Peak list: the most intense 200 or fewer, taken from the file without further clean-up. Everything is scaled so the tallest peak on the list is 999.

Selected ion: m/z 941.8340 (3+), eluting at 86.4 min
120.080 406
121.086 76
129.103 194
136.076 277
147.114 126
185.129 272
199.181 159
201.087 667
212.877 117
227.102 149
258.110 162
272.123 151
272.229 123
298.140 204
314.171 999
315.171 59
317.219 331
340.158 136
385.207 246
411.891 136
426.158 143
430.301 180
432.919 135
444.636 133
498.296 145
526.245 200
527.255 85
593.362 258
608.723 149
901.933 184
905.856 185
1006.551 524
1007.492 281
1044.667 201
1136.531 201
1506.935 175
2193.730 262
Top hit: AELLAPAGNPEALDAAIAEGADAVYLGLK
Confidence: probable
Molecular formula: C126H203N31O42
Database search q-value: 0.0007
Peaks accounted for: 129.103 [y1-H2O] | 136.076 [immonium Y] | 147.114 [y1] | 185.129 [internal-LA] | 201.087 [b2] | 227.102 [internal-PE] | 258.110 [internal-DAA] | 298.140 [internal-PEA] | 314.171 [b3] | 315.171 [b3 iso1] | 317.219 [y3] | 385.207 [internal-AIAE] | 430.301 [y4] | 498.296 [b5] | 593.362 [y5] | 1006.551 [y10]

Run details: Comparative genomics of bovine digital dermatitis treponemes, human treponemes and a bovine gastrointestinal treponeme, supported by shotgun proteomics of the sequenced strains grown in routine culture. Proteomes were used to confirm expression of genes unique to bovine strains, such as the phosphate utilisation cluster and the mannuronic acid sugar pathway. Sample details: material: cell pellet. Cleaved with trypsin. For these measurements the instrument was Q Exactive.